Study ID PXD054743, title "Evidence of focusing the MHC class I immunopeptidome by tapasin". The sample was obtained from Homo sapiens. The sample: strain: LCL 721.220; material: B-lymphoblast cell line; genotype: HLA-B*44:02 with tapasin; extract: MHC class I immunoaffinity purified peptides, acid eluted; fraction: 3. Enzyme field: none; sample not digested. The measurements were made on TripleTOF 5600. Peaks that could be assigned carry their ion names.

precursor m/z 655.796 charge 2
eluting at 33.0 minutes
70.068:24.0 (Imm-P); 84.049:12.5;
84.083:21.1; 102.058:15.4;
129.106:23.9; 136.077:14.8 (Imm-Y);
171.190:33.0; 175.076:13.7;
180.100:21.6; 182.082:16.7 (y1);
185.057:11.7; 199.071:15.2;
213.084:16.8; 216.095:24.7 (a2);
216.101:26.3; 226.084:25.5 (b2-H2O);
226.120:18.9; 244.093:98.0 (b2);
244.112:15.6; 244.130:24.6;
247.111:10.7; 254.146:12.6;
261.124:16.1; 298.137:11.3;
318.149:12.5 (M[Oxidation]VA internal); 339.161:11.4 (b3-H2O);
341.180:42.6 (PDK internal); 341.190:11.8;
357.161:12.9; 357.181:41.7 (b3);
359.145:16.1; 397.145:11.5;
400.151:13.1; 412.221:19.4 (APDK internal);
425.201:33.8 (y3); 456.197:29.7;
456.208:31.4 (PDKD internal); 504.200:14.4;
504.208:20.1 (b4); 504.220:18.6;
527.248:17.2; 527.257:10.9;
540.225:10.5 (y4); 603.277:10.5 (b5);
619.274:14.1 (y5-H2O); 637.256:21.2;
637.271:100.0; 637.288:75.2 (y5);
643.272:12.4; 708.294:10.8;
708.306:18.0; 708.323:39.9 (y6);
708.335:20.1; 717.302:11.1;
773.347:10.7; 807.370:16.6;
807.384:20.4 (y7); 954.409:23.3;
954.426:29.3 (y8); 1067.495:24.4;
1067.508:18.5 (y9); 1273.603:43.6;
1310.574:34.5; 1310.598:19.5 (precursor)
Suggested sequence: NEIM[Oxidation]VAPDKDY, almost certain, 99%
Mods: oxidation on M4; Intensity explained: 44%; Bond coverage: 8 of 10; Observed mass: 1309.577 Da